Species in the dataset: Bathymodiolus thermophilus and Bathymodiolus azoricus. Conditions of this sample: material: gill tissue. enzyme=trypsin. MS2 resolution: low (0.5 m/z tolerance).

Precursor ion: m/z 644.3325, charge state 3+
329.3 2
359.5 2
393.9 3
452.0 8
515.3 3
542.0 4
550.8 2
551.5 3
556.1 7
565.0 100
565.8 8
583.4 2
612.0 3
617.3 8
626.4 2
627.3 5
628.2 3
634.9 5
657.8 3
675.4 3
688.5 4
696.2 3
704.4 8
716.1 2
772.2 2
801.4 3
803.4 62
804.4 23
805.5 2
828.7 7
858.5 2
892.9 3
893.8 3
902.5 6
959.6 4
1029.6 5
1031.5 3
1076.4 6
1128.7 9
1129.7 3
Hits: {"KMVESEVPEVWDILEK": "99%"}
PTMs: none
Elemental formula: C87H139N19O28S
Monoisotopic mass: 1929.9758 Da
Bonds covered: 5 of 15
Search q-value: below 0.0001
Precursor neutral mass: 1929.976 Da
Peaks accounted for: 515.3 b9 2+; 565.0 y9 2+ or b10 2+; 617.3 y5; 657.8 b11 2+; 704.4 b6; 803.4 b7 or y6; 828.7 b14 2+; 902.5 y7; 1029.6 b9; 1031.5 y8; 1128.7 y9 or b10